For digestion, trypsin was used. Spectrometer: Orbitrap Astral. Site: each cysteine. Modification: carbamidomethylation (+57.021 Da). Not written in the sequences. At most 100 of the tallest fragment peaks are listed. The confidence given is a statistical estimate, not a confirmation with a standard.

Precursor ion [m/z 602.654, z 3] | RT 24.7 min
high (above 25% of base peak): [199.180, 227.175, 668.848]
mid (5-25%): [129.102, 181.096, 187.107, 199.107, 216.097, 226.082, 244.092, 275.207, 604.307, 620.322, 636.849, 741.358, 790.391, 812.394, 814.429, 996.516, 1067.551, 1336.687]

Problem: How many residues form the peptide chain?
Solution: 17 residues in total.

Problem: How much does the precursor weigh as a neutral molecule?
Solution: 1804.940 Da; that is (m/z − 1.00728) times 3.

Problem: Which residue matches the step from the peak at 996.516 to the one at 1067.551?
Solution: The distance between the peaks is 71.035, which fits the residue mass of alanine (A), 71.037.

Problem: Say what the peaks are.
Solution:
* 275.207 = y2
* 741.358 = y6
* 812.394 = y7
* 996.516 = y9
* 1067.551 = y10
* 620.322 = y12++
* 1336.687 = y13
* 668.848 = y13++
* 790.391 = y15++
* 227.175 = b2
* 129.102 = y1-H2O
* 187.107 = y3-NH3++
* 636.849 = y13-CH4SO++
* 199.180 = a2
* 181.096 = int PT-H2O
* 199.107 = int PT
* 216.097 = int NE-CO
* 226.082 = int NE-H2O
* 244.092 = int NE

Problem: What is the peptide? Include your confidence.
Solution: IINEPTAAALAFGM[+15.9949]DKK
Certainty: near certain, 99%